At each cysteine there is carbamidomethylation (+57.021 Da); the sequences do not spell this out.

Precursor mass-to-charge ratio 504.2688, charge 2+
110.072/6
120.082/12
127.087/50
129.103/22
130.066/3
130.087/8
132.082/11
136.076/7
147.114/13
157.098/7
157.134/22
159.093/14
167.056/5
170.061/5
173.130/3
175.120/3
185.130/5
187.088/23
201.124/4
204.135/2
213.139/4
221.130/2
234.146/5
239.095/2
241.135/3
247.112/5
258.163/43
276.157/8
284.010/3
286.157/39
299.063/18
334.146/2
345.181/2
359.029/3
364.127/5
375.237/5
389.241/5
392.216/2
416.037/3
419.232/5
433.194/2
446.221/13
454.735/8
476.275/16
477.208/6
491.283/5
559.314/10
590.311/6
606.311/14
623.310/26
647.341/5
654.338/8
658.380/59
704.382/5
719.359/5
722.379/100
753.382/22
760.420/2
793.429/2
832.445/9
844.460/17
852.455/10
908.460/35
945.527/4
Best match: VWVM[Oxidation]SLEK [very strong, 99%]
Modifications: oxidation on M4
Error: +7.2 ppm
Protein: Cyclic AMP-responsive element-binding protein 5 (CREB5, Q02930)
Location: 398-405
Neutral mass: 1006.523 Da
Stretches of unproven order: none
Interpreted peaks: {"129.103": "y1-H2O", "130.087": "y1-NH3", "147.114": "y1", "159.093": "W immonium", "173.130": "int. SL-CO", "201.124": "int. SL", "247.112": "int. VM[Oxidation]", "258.163": "a2", "276.157": "y2", "286.157": "b2", "334.146": "int. VM[Oxidation]S", "389.241": "y3", "433.194": "int. WVM[Oxidation]", "446.221": "y7-NH3²⁺", "454.735": "y7²⁺", "476.275": "y4", "559.314": "y5-CH4SO", "623.310": "y5", "658.380": "y6-CH4SO", "722.379": "y6", "844.460": "y7-CH4SO", "908.460": "y7"}

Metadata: Taxon: Homo sapiens. The enzyme used for digestion was trypsin. The peptide ions were fragmented by HCD.